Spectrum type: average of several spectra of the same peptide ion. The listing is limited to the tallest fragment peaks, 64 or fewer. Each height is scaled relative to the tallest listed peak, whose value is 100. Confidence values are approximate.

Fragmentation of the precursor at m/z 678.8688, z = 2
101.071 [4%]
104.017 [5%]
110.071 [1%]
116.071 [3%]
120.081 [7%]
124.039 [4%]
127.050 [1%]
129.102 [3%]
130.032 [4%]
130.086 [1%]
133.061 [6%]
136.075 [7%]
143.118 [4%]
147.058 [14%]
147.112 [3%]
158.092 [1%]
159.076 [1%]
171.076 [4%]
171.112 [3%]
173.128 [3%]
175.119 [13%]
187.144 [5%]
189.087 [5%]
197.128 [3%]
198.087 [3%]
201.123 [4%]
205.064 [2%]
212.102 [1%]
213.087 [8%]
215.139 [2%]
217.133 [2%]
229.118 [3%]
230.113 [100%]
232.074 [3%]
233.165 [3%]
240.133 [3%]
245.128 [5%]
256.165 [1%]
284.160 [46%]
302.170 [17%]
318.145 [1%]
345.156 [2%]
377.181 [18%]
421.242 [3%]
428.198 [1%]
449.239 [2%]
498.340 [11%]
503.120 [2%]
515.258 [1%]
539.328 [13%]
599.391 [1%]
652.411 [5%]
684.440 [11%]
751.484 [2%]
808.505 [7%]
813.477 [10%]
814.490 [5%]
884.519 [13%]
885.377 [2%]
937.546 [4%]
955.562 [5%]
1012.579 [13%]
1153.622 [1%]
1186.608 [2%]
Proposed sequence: VAC(pam)GAAESVPLIR 0.99
Mods: propionamide on C3; Formula: C58H101N17O18S; Calculated mass: 1355.7231 Da; Protein's organism: Escherichia coli; Residues the ladder does not order: V1-A2, S8-V9, P10-I12
Fragment assignments: y1 = 175.119; y4 = 498.340; y6 = 684.440; y7 = 813.477; y8 = 884.519; y9 = 955.562; y10 = 1012.579; y11 = 1186.608; b2 = 171.112; b3 = 345.156; y1-17 = 158.092; y9-18 = 937.546; a2 = 143.118; internal SVP = 284.160; y7 isotope = 814.490

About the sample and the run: Sample from Escherichia coli. Fragmentation was carried out by HCD.